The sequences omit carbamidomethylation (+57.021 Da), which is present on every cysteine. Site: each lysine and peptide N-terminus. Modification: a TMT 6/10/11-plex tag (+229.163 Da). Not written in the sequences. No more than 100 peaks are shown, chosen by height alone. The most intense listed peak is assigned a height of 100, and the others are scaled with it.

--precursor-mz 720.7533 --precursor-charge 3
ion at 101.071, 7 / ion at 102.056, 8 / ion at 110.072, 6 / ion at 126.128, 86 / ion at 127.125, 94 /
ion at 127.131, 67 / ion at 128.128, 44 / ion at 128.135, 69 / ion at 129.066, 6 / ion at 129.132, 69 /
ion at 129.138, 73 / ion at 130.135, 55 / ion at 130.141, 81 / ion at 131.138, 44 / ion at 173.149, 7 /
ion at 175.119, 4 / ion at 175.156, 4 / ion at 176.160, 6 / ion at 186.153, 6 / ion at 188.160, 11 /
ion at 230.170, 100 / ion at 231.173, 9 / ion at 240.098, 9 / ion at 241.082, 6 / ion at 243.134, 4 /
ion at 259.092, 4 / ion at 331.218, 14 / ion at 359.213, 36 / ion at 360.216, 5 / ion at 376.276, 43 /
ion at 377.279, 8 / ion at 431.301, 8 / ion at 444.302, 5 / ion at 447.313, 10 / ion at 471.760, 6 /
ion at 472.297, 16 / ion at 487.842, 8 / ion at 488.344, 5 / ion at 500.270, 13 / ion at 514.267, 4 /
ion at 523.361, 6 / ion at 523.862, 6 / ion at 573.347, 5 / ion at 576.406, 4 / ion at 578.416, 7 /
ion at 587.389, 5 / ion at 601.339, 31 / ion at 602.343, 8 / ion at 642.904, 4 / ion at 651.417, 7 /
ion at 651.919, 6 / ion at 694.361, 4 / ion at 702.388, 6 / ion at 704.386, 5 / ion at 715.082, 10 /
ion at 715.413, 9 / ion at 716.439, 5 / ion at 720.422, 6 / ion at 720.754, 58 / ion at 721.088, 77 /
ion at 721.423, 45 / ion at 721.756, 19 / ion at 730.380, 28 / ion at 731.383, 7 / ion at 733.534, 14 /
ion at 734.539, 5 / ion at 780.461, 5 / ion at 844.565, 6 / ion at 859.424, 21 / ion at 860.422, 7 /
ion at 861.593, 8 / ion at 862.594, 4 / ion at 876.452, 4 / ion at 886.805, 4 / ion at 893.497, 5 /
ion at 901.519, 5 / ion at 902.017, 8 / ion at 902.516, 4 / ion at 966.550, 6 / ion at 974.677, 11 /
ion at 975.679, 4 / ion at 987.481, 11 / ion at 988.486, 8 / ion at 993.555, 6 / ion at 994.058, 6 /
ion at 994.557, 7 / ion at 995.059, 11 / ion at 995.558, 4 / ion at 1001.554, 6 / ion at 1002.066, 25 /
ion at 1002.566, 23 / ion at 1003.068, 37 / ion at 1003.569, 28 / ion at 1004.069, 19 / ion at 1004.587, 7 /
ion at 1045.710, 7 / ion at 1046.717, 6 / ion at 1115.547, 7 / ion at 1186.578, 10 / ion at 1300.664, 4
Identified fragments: 101.071 = immonium Q, 102.056 = immonium E, 126.128 = tag reporter, 127.125 = tag reporter, 127.131 = tag reporter, 128.128 = tag reporter, 128.135 = tag reporter, 129.132 = tag reporter, 129.138 = tag reporter, 130.135 = tag reporter, 130.141 = tag reporter, 131.138 = tag reporter, 230.170 = intact tag, 231.173 = intact tag isotope, 241.082 = int(EE-H2O), 243.134 = int(LE), 259.092 = int(EE), 331.218 = a1, 359.213 = b1, 360.216 = b1 isotope, 376.276 = y1, 377.279 = y1 isotope, 431.301 = y3(2+), 444.302 = a2, 472.297 = b2, 487.842 = y4(2+), 488.344 = y4(2+) isotope, 523.361 = y5(2+), 523.862 = y5(2+) isotope, 573.347 = a3, 587.389 = y6(2+), 601.339 = b3, 602.343 = b3 isotope, 642.904 = y7-NH3(2+), 651.417 = y7(2+), 651.919 = y7(2+) isotope, 702.388 = a4, 715.082 = parent-NH3(3+), 715.413 = parent-NH3(3+) isotope, 720.754 = parent(3+), 721.088 = parent(3+) isotope, 721.423 = parent(3+) 2nd isotope, 721.756 = parent(3+) 3rd isotope, 730.380 = b4, 731.383 = b4 isotope, 733.534 = y2, 734.539 = y2 isotope, 780.461 = y9(2+), 844.565 = y3-NH3, 859.424 = b5, 860.422 = b5 isotope, 861.593 = y3, 862.594 = y3 isotope, 901.519 = y11(2+), 902.017 = y11(2+) isotope, 902.516 = y11(2+) 2nd isotope, 974.677 = y4, 975.679 = y4 isotope, 987.481 = b6, 988.486 = b6 isotope, 1045.710 = y5, 1046.717 = y5 isotope, 1115.547 = b7, 1186.578 = b8
Proposed peptide: Q[+0.9840]LEEEQQALQKK
Posterior probability: 0.99
Next best: none in contention
Mods: deamidation on Q1
Formula: C86[13C]12H165N20[15N]3O30
Calculated monoisotopic mass: 2159.2406 Da
Matched intensity: 82%
Bond coverage: 11 of 11
Protein match: Tropomyosin beta chain (Tpm2, P58774)
Position in protein: 38-49
Taxon: Mus musculus
Residues the ladder does not order: none

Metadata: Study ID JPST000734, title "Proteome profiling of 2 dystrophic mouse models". Sample organism: Mus musculus. Experimental condition: strain: C57BL/6 background; material: tibialis anterior muscle; health: mixed: healthy and Duchenne muscular dystrophy models; multiplexed genotypes: wild type, mdx, mdx52 (3 mice each); fraction: IEF fraction 53. Proteolysis: trypsin. MS instrument: Q Exactive | fragmentation: HCD.